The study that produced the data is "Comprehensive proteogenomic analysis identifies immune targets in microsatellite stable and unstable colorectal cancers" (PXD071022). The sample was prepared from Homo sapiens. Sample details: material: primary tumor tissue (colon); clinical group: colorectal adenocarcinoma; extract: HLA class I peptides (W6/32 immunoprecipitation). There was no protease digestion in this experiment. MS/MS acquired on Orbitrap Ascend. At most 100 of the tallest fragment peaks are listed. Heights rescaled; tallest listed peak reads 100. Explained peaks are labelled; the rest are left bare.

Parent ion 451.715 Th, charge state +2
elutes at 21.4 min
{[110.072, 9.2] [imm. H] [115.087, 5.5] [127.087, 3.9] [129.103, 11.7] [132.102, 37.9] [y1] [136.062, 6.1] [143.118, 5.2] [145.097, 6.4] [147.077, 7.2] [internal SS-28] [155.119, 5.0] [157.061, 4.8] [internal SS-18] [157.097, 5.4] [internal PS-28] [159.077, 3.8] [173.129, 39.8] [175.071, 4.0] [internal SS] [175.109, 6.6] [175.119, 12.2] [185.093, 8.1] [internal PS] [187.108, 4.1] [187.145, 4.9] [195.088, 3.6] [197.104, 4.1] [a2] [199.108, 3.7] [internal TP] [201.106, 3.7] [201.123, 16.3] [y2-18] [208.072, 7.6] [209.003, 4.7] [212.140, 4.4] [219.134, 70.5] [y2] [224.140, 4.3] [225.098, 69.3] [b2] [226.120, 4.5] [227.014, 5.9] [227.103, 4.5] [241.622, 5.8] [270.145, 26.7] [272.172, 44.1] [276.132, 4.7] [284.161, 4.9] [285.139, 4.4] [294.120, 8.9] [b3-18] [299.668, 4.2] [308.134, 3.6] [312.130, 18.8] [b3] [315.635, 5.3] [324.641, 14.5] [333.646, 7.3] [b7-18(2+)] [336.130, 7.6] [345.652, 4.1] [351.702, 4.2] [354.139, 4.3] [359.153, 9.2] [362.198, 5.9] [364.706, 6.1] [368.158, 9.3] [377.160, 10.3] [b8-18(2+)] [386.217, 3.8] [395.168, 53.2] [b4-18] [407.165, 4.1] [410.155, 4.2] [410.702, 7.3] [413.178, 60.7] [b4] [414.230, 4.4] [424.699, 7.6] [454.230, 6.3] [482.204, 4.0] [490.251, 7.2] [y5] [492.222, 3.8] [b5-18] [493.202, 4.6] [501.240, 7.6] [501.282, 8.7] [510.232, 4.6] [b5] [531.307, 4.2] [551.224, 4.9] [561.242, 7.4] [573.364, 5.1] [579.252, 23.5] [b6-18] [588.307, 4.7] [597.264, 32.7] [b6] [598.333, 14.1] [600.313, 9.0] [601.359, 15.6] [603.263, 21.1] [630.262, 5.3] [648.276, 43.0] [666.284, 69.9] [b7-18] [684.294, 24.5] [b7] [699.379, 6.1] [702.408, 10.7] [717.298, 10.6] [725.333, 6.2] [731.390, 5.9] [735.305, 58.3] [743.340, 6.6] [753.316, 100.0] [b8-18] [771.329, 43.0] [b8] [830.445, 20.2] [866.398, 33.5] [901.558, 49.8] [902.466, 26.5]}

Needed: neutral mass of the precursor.
901.415 Da, calculated as (m/z − 1.00728) × 2.

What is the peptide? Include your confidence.
SHSTPSSSI
P(correct): 99%

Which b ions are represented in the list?
b2, b3, b4, b5, b6, b7 and b8.

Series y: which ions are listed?
y1, y2 and y5.

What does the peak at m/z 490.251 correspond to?
The m/z 490.251 peak is y5, meaning the last 5 residues (PSSSI), charge 1+.

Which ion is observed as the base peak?
Assignment for m/z 753.316: b8-18, i.e. the first 8 residues (SHSTPSSS), charge 1+ after loss of water.